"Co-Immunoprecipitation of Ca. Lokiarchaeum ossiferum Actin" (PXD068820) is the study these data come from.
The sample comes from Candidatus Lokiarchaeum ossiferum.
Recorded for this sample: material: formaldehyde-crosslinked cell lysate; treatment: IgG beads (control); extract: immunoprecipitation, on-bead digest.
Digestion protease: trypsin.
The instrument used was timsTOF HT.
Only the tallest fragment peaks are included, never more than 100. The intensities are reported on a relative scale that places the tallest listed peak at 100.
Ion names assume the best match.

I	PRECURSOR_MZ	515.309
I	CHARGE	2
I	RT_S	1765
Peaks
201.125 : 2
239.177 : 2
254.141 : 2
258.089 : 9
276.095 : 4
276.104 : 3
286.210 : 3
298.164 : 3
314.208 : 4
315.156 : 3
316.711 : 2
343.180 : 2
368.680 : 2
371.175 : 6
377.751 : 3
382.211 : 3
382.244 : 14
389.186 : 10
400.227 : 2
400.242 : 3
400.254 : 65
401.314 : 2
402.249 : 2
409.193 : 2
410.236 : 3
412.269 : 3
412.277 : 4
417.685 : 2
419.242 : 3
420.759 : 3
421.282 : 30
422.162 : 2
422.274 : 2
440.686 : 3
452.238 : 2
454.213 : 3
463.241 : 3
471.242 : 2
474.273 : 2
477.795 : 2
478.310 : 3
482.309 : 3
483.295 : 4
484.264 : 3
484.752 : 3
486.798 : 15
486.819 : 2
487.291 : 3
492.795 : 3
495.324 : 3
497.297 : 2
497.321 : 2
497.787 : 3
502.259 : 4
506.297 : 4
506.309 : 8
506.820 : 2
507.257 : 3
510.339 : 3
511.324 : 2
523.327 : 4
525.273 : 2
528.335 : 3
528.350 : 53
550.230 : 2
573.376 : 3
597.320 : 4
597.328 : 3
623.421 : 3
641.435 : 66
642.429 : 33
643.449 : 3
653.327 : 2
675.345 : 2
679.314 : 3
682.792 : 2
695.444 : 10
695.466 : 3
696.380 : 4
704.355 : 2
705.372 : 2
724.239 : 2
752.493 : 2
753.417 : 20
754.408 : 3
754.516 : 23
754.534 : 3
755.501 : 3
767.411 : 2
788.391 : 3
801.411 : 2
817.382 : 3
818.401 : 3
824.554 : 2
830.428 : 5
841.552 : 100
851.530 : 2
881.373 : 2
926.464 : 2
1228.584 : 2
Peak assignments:
- 201.13: internal SL
- 258.09: b3-H2O
- 276.10: b3
- 314.21: internal SLI
- 371.18: b4-H2O
- 382.24: y4-H2O
- 389.19: b4
- 400.25: y4
- 412.28: y8-H2O²⁺
- 421.28: y8²⁺
- 477.80: y9-H2O²⁺
- 484.26: b5-H2O
- 486.80: y9²⁺
- 506.31: parent-H2O²⁺
- 511.32: y5-NH3
- 528.35: y5
- 641.44: y6
- 754.52: y7
- 767.41: b8-NH3
- 841.55: y8
Sequence: GMSLIKPGVK, 99%
Modifications: none
Elemental formula: C46H84N12O12S
Cleavages seen: 6 of 9
Protein's organism: Candidatus Lokiarchaeum
Stretches of unproven order: P7-K10